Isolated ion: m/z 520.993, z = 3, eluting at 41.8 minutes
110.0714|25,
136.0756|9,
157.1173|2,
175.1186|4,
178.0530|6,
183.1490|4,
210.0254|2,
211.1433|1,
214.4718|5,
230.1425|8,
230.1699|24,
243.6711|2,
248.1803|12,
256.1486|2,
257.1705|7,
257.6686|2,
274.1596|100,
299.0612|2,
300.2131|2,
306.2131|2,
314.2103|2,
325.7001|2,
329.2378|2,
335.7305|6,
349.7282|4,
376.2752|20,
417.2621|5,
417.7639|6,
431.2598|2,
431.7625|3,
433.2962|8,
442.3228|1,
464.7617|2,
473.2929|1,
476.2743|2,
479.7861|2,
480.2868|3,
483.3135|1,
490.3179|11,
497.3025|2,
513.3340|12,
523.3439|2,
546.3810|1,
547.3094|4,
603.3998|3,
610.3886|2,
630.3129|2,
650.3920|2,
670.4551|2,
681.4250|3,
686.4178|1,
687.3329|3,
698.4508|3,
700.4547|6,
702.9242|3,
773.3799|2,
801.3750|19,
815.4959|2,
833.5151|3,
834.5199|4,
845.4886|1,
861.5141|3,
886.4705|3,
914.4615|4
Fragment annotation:
ion	m/z
y1 +K(tmt)	376.2752
y2 +N	490.3179
y3 +I	603.3998
y4 +P	700.4547
b2++ +(tmt)-RQ	257.6686
b3++ +L	314.2103
b4 +A	698.4508
b4++	349.7282
b5 +Y	861.5141
b5++	431.2598
b6++ +P	479.7861
y2-NH3	473.2929
b2-NH3	497.3025
b3-NH3	610.3886
b4-NH3	681.4250
a4	670.4551
a5	833.5151
imm(Y)	136.0756
tag ion	230.1699
Interpretation: (tmt)-RQLAYPINK(tmt)
How sure: confident, 99%
PTMs: a TMT 6/10/11-plex tag on the N-terminus and a TMT 6/10/11-plex tag on K9 | Elemental formula: C66[13C]8H123N17[15N]2O17 | Bonds covered: 7 of 8 | Measured neutral mass: 1559.957 Da | Order not shown by the fragments: R1-Q2

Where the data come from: Digestion was done with trypsin.